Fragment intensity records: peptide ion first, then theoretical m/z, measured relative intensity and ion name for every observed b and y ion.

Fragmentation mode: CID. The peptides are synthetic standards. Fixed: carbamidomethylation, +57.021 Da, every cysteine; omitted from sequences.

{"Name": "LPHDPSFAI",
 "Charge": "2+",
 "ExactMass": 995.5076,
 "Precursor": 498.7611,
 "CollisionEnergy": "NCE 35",
 "mz_values": [203.14, 211.14, 232.12, 324.16, 348.20, 350.21, 397.70, 433.21, 437.24, 442.22, 463.23, 534.29, 560.28, 647.31, 649.32, 786.38, 794.38, 865.42, 883.43],
 "intensity_values": [23, 1, 1, 1, 4, 6, 3, 100, 1, 6, 26, 26, 1, 9, 3, 1, 54, 97, 4],
 "assignment": ["y2", "b2", "b4++", "b6++", "b3", "y3", "b7++", "b8++", "y4", "y8++", "b4", "y5", "b5", "b6", "y6", "y7", "b7", "b8", "y8"]}

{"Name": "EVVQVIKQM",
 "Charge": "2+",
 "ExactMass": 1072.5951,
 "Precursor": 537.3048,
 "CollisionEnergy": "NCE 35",
 "mz_values": [229.12, 260.15, 278.12, 309.69, 328.19, 373.72, 398.75, 406.21, 423.25, 456.25, 462.78, 472.78, 519.30, 555.31, 618.36, 668.40, 746.42, 796.49, 845.49, 924.55],
 "intensity_values": [12, 27, 33, 1, 9, 5, 4, 100, 21, 10, 59, 1, 65, 31, 29, 70, 25, 38, 19, 48],
 "assignment": ["b2", "y4++", "y2", "y5++", "b3", "y6++", "b7++", "y3", "y7++", "b4", "b8++", "y8++", "y4", "b5", "y5", "b6", "y6", "b7", "y7", "b8"]}

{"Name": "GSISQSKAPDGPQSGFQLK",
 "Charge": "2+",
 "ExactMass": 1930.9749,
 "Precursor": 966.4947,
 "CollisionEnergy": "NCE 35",
 "mz_values": [345.18, 388.26, 473.24, 481.26, 486.24, 535.32, 560.27, 563.28, 587.30, 592.35, 622.82, 627.31, 679.38, 688.36, 699.34, 730.38, 759.40, 772.87, 794.41, 807.44, 836.90, 837.93, 856.45, 893.44, 894.47, 904.49, 937.98, 961.51, 971.48, 1028.50, 1076.54, 1125.55, 1173.59, 1244.63, 1253.61, 1340.64, 1372.72, 1397.67, 1459.75, 1544.73, 1587.81, 1672.79, 1674.84, 1785.88, 1787.93],
 "intensity_values": [2, 3, 3, 1, 1, 3, 6, 1, 1, 6, 1, 1, 12, 12, 1, 5, 63, 1, 2, 2, 2, 6, 2, 6, 7, 7, 1, 4, 6, 4, 5, 1, 100, 43, 4, 3, 7, 1, 8, 3, 1, 2, 1, 1, 1],
 "assignment": ["b4", "y3", "b5", "y9++", "b10++", "y4", "b6", "b12++", "y11++", "y5", "y12++", "b13++", "y6", "b7", "b15++", "y14++", "b8", "b16++", "y15++", "y7", "b17++", "y16++", "b9", "b18++", "y17++", "y8", "y18++", "y9", "b10", "b11", "y10", "b12", "y11", "y12", "b13", "b14", "y13", "b15", "y14", "b16", "y15", "b17", "y16", "b18", "y17"]}

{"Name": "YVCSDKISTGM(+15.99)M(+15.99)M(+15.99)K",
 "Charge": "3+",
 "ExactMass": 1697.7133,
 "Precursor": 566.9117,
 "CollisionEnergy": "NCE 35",
 "mz_values": [221.10, 263.14, 294.15, 323.12, 373.65, 377.17, 417.16, 423.17, 433.71, 441.18, 473.71, 477.22, 510.20, 527.75, 537.75, 588.22, 595.27, 625.23, 629.78, 638.78, 645.24, 703.29, 718.80, 746.29, 753.32, 768.33, 776.81, 833.32, 866.41, 946.40, 953.44, 1054.49, 1074.50, 1111.51],
 "intensity_values": [1, 9, 1, 1, 1, 1, 2, 4, 2, 1, 1, 1, 3, 1, 1, 1, 1, 1, 1, 13, 3, 1, 100, 3, 2, 5, 1, 3, 2, 1, 1, 1, 1, 1],
 "assignment": ["y3++", "b2", "y2", "y5++", "y6++", "b6++", "y7++", "b3", "b7++", "y3", "y8++", "b8++", "b4", "b9++", "y9++", "y4", "y10++", "b5", "b11++", "y11++", "y5", "b12++", "y12++", "y6", "b6", "y13++", "b13++", "y7", "b7", "y8", "b8", "b9", "y9", "b10"]}

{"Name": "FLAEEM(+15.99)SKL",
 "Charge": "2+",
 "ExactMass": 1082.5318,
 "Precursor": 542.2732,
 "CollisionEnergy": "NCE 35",
 "mz_values": [260.20, 261.16, 312.16, 332.20, 347.23, 376.68, 412.20, 461.24, 468.74, 476.73, 494.26, 590.28, 623.31, 737.32, 752.35, 823.39, 824.35, 936.47, 952.44],
 "intensity_values": [2, 35, 1, 8, 3, 1, 3, 7, 2, 52, 4, 4, 10, 7, 18, 100, 42, 3, 11],
 "assignment": ["y2", "b2", "y5++", "b3", "y3", "y6++", "y7++", "b4", "y8++", "b8++", "y4", "b5", "y5", "b6", "y6", "y7", "b7", "y8", "b8"]}

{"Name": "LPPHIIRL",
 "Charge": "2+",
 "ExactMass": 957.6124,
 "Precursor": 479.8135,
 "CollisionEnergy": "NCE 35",
 "mz_values": [211.14, 223.13, 288.20, 308.20, 326.22, 336.22, 374.75, 401.29, 414.27, 423.27, 445.26, 514.37, 558.34, 651.43, 671.42, 748.48, 827.53, 845.54],
 "intensity_values": [12, 1, 2, 1, 10, 1, 42, 7, 28, 100, 4, 6, 4, 5, 2, 66, 5, 2],
 "assignment": ["b2", "b4++", "y2", "b3", "y5++", "b6++", "y6++", "y3", "b7++", "y7++", "b4", "y4", "b5", "y5", "b6", "y6", "b7", "y7"]}

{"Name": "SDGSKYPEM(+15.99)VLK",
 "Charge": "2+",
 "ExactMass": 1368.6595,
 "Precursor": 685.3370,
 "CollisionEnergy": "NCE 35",
 "mz_values": [203.07, 260.09, 260.20, 347.12, 359.27, 368.17, 448.23, 475.21, 506.21, 506.30, 512.28, 555.74, 555.80, 584.31, 612.28, 635.34, 638.28, 732.40, 735.33, 864.37, 895.46, 1011.41, 1023.55, 1110.48, 1110.59, 1167.61, 1223.56],
 "intensity_values": [2, 8, 8, 7, 5, 1, 4, 16, 15, 15, 7, 13, 13, 100, 8, 13, 44, 81, 4, 10, 80, 4, 13, 17, 17, 5, 12],
 "assignment": ["b2", "b3", "y2", "b4", "y3", "b7++", "y7++", "b5", "b9++", "y4", "y8++", "b10++", "y9++", "y10++", "b11++", "y5", "b6", "y6", "b7", "b8", "y7", "b9", "y8", "b10", "y9", "y10", "b11"]}

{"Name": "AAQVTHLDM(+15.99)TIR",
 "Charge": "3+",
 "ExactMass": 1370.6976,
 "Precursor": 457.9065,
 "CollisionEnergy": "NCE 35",
 "mz_values": [143.08, 175.12, 195.13, 268.65, 271.14, 288.20, 304.66, 326.16, 361.20, 370.21, 382.70, 389.25, 418.72, 451.23, 471.26, 492.23, 501.76, 536.29, 542.76, 551.29, 599.30, 608.32, 615.32, 650.84, 651.31, 721.40, 764.40, 836.43, 901.46, 1002.50, 1084.51, 1101.57],
 "intensity_values": [5, 1, 1, 1, 6, 1, 1, 1, 1, 3, 1, 2, 2, 4, 1, 2, 14, 2, 3, 33, 1, 1, 100, 8, 8, 1, 1, 1, 1, 1, 1, 1],
 "assignment": ["b2", "y1", "y3++", "y4++", "b3", "y2", "b6++", "y5++", "b7++", "b4", "y6++", "y3", "b8++", "y7++", "b5", "b9++", "y8++", "y4", "b10++", "y9++", "b11++", "b6", "y10++", "y11++", "y5", "b7", "y6", "b8", "y7", "y8", "b10", "y9"]}

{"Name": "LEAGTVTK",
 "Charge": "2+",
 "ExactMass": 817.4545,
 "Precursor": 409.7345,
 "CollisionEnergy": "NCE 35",
 "mz_values": [147.11, 243.13, 248.16, 253.15, 314.17, 347.23, 353.19, 371.19, 448.28, 472.24, 505.30, 571.31, 576.34, 672.36, 705.38],
 "intensity_values": [2, 45, 1, 1, 5, 1, 1, 1, 1, 1, 9, 1, 100, 2, 8],
 "assignment": ["y1", "b2", "y2", "y5++", "b3", "y3", "y7++", "b4", "y4", "b5", "y5", "b6", "y6", "b7", "y7"]}

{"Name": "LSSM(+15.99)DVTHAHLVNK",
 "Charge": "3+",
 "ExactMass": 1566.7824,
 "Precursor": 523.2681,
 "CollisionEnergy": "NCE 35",
 "mz_values": [147.11, 201.12, 237.16, 261.16, 288.16, 341.21, 360.22, 409.74, 435.19, 444.20, 460.26, 473.31, 479.72, 509.79, 548.25, 550.22, 567.31, 604.79, 610.37, 640.82, 649.29, 654.32, 681.40, 684.34, 711.35, 727.86, 750.33, 818.46, 887.39, 919.51, 958.43, 1018.58, 1095.49, 1133.61],
 "intensity_values": [1, 11, 1, 2, 1, 3, 2, 4, 3, 3, 8, 13, 4, 11, 6, 3, 8, 3, 3, 8, 1, 5, 3, 100, 12, 65, 1, 2, 1, 1, 1, 1, 1, 1],
 "assignment": ["y1", "b2", "y4++", "y2", "b3", "y6++", "y3", "y7++", "b4", "b8++", "y8++", "y4", "b9++", "y9++", "b10++", "b5", "y10++", "b11++", "y5", "y11++", "b6", "b12++", "y6", "y12++", "b13++", "y13++", "b7", "y7", "b8", "y8", "b9", "y9", "b10", "y10"]}

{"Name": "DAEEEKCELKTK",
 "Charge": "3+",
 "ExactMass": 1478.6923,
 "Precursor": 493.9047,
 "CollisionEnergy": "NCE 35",
 "mz_values": [147.11, 187.07, 245.17, 248.16, 316.11, 351.65, 376.26, 389.71, 445.16, 453.76, 489.34, 496.19, 518.28, 552.73, 574.20, 582.80, 616.78, 618.38, 647.32, 667.30, 682.84, 702.29, 778.41, 862.32, 906.51, 991.37, 1035.55, 1104.45],
 "intensity_values": [1, 16, 6, 5, 5, 1, 5, 3, 8, 11, 1, 1, 19, 1, 25, 33, 1, 5, 100, 7, 8, 1, 4, 1, 1, 3, 1, 1],
 "assignment": ["y1", "b2", "y4++", "y2", "b3", "b6++", "y3", "y6++", "b4", "y7++", "y4", "b8++", "y8++", "b9++", "b5", "y9++", "b10++", "y5", "y10++", "b11++", "y11++", "b6", "y6", "b7", "y7", "b8", "y8", "b9"]}

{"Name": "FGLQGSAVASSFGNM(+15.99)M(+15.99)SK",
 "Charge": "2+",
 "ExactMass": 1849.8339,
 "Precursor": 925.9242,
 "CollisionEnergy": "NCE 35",
 "mz_values": [318.18, 381.18, 446.24, 503.26, 528.22, 546.23, 590.29, 631.28, 642.26, 661.33, 699.28, 703.31, 760.40, 767.34, 823.88, 831.44, 846.35, 852.39, 918.47, 933.38, 1005.50, 1020.41, 1091.45, 1152.57, 1190.52, 1209.59, 1261.56, 1323.63, 1348.59, 1405.61, 1470.67, 1533.67, 1617.70, 1704.74],
 "intensity_values": [2, 4, 9, 3, 7, 1, 3, 2, 11, 9, 33, 3, 24, 13, 9, 26, 28, 2, 3, 11, 7, 71, 100, 7, 43, 5, 16, 4, 8, 23, 3, 1, 1, 2],
 "assignment": ["b3", "y3", "b4", "b5", "y4", "y10++", "b6", "y12++", "y5", "b7", "y6", "y14++", "b8", "y15++", "y16++", "b9", "y7", "y17++", "b10", "y8", "b11", "y9", "y10", "b12", "y11", "b13", "y12", "b14", "y13", "y14", "b15", "y15", "b16", "b17"]}

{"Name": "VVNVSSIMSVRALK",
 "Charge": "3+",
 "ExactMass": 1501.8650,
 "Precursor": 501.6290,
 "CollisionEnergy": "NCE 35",
 "mz_values": [147.11, 166.12, 199.14, 244.17, 260.20, 293.71, 313.19, 331.23, 337.22, 402.74, 412.26, 459.28, 487.34, 546.32, 586.32, 586.40, 595.85, 622.34, 652.87, 673.44, 678.89, 699.40, 702.41, 804.48, 830.44, 917.48, 917.56, 1004.59, 1016.54, 1091.62, 1190.69],
 "intensity_values": [1, 1, 10, 1, 1, 1, 3, 1, 1, 1, 2, 1, 1, 17, 1, 1, 6, 2, 100, 1, 2, 1, 13, 1, 1, 1, 1, 1, 1, 1, 1],
 "assignment": ["y1", "y3++", "b2", "y4++", "y2", "y5++", "b3", "y3", "y6++", "y7++", "b4", "y8++", "y4", "y10++", "b6", "y5", "y11++", "b12++", "y12++", "y6", "b13++", "b7", "y13++", "y7", "b8", "b9", "y8", "y9", "b10", "y10", "y11"]}